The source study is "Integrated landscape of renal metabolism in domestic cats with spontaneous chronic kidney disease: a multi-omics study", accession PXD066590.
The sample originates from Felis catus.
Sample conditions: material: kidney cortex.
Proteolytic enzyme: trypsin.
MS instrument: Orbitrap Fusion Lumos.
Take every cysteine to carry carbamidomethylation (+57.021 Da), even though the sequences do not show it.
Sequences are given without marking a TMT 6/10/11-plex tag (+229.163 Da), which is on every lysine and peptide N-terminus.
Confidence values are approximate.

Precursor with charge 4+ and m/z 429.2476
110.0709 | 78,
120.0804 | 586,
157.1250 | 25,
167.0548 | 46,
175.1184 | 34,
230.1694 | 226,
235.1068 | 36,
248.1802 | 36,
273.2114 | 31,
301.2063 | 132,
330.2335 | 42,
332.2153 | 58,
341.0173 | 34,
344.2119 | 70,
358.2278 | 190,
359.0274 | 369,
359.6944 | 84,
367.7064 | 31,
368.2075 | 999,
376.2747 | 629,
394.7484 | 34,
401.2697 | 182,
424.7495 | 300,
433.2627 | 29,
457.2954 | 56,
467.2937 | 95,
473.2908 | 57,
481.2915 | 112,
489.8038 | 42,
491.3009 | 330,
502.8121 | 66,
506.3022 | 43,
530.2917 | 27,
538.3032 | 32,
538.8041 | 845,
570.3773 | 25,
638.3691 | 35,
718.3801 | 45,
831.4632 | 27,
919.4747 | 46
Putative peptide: HRPDLIDFDK
Reliability: 99%
Mods: only the fixed ones
Error: -0.1 ppm
Cleavages seen: 6 of 9
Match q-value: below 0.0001
Observed mass: 1712.961 Da
Order not shown by the fragments: H1-D4
Ion assignments: 368.2075 (b4^2), 538.8041 (b7^2), 376.2747 (y1), 120.0804 (imm F), 491.3009 (y2), 424.7495 (b5^2), 230.1694 (tag ion), 481.2915 (b6^2), 359.6944 (b4-NH3^2), 110.0709 (imm H), 473.2908 (y2-H2O), 718.3801 (b4-NH3), 506.3022 (b2-NH3), 638.3691 (y3), 530.2917 (b7-NH3^2), 831.4632 (b5-NH3)